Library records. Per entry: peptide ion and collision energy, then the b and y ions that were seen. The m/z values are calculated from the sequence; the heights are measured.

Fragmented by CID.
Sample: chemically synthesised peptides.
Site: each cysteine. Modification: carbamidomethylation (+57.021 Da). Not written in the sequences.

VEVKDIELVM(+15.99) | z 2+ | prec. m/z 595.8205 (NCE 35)
[
{1025.588, 1000} "b9"
{926.519, 360} "b8"
{265.122, 190} "y2"
{813.435, 190} "b7"
{684.393, 170} "b6"
{962.523, 130} "y8"
{507.248, 120} "y4"
{378.206, 110} "y3"
{513.297, 100} "b9^2"
{229.118, 60} "b2"
{863.454, 60} "y7"
{463.763, 50} "b8^2"
{328.187, 20} "b3"
{456.282, 20} "b4"
{571.309, 20} "b5"
{735.359, 20} "y6"
{620.332, 10} "y5"
]

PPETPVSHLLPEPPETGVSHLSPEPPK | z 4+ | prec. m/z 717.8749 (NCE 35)
[
{899.455, 1000} "y17^2"
{786.407, 630} "y15^2"
{479.753, 540} "b9^2"
{536.295, 450} "b10^2"
{423.211, 180} "b8^2"
{955.997, 180} "y18^2"
{599.972, 160} "y17^3"
{1071.583, 140} "b10"
{843.427, 130} "b24^3"
{524.607, 90} "y15^3"
{341.218, 70} "y3"
{649.343, 70} "b12^2"
{708.356, 70} "b7"
{845.415, 70} "b8"
{522.256, 60} "b5"
{637.667, 40} "y18^3"
{654.346, 40} "y6"
{924.480, 40} "y26^3"
{958.499, 40} "b9"
{701.357, 30} "b20^3"
{875.778, 30} "b25^3"
{889.952, 30} "b17^2"
{567.314, 20} "y5"
{621.324, 20} "b6"
{624.833, 20} "y12^2"
{697.869, 20} "b13^2"
{739.051, 20} "b21^3"
{767.430, 20} "y7"
{768.062, 20} "b22^3"
{815.432, 20} "y23^3"
{849.115, 20} "y24^3"
{850.928, 20} "y16^2"
{892.129, 20} "y25^3"
{904.489, 20} "y8"
{991.521, 20} "y9"
{324.155, 10} "b3"
{425.203, 10} "b4"
{689.354, 10} "y13^2"
{810.917, 10} "b15^2"
{861.441, 10} "b16^2"
{1012.539, 10} "y19^2"
]

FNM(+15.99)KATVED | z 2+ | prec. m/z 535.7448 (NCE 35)
[
{469.226, 1000} "b8^2"
{808.402, 700} "b7"
{809.371, 580} "y7"
{709.334, 210} "b6"
{462.211, 200} "y8^2"
{263.087, 170} "y2"
{463.203, 130} "y4"
{608.286, 120} "b5"
{662.336, 120} "y6"
{923.414, 120} "y8"
{262.119, 110} "b2"
{362.156, 100} "y3"
{405.189, 80} "y7^2"
{937.445, 80} "b8"
{409.154, 70} "b3"
{304.647, 20} "b5^2"
{331.671, 20} "y6^2"
{355.171, 20} "b6^2"
]

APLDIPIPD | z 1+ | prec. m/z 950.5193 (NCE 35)
[
{720.429, 1000} "b7"
{510.292, 640} "b5"
{441.234, 310} "y4"
{607.345, 150} "b6"
{397.208, 110} "b4"
{554.318, 40} "y5"
{817.482, 30} "b8"
{879.482, 20} "y8"
{282.181, 10} "b3"
]